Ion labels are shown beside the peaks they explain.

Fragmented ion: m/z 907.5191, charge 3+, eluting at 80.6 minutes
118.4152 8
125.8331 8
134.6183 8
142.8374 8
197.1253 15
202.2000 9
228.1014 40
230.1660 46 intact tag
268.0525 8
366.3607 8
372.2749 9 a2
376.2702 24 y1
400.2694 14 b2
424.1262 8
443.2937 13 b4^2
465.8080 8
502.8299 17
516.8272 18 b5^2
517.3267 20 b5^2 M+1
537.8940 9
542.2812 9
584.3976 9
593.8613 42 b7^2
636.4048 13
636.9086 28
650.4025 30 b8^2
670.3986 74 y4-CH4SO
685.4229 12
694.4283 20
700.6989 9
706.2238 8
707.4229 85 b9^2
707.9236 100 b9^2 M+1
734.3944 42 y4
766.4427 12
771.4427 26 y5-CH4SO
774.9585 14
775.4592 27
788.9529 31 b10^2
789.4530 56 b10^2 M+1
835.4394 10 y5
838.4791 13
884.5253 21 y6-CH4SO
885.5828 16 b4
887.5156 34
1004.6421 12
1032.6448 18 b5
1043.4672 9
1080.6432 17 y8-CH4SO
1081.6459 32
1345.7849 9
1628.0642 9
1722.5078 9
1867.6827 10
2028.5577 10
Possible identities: {"[TMT6plex]-GIQK[TMT6plex]FPGINYPVLTPNM[Oxidation]K[TMT6plex]": "99%"}
Mods: a TMT 6/10/11-plex tag on the N-terminus, a TMT 6/10/11-plex tag on K4, oxidation on M17 and a TMT 6/10/11-plex tag on K18
Elemental formula: C118[13C]12H209N26[15N]3O31S
Mass error: -12.8 ppm
Intensity explained: 61%
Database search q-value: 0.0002
Source protein: Hydroxymethylglutaryl-CoA lyase, mitochondrial (Hmgcl, P38060)
Position in protein: 94-111
Measured neutral mass: 2719.535 Da

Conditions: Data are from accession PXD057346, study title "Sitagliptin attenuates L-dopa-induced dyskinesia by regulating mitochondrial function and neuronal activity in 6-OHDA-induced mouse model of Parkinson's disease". organism=Mus musculus. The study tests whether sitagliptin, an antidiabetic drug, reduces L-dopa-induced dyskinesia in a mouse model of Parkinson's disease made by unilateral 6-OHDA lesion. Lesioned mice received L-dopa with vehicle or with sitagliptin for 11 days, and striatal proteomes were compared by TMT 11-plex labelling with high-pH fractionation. Conditions of this sample: run type: fraction series; material: striatum; mixed conditions: vehicle + L-dopa and sitagliptin + L-dopa; fraction: fraction 11. Digested with trypsin. Measured on Orbitrap Exploris 240 (HCD).